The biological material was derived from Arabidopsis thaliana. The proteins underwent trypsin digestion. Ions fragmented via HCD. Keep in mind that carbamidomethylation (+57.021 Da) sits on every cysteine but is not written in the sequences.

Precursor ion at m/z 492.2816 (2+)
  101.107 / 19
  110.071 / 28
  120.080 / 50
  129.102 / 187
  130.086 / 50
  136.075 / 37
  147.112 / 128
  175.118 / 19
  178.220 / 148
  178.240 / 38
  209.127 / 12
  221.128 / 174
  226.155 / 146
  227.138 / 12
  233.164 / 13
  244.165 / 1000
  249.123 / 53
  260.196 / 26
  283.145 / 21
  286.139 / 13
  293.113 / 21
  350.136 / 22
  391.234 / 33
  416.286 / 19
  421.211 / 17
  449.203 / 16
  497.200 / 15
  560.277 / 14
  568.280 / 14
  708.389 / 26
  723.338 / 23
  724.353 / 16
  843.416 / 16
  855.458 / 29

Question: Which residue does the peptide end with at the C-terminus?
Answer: K = lysine.

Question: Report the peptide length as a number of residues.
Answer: 8 residues in total.

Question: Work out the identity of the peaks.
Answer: 101.107 is a1; 120.080 is imm(F); 129.102 is y1-H2O; 130.086 is y1-NH3; 136.075 is imm(Y); 147.112 is y1; 260.196 is y2; 416.286 is y4; 568.280 is b4; 708.389 is y6; 855.458 is y7

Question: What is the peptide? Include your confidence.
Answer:
  KFYEGVIK - very high, 99%

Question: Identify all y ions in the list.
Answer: y1, y2, y4, y6 and y7.

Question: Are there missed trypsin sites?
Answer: Total missed: 1 (after K1).

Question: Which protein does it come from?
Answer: Sister chromatid cohesion protein PDS5 homolog E (PDS5E, Q9S9P0), residues 585 to 592; it is shared, with other genes numbering 3.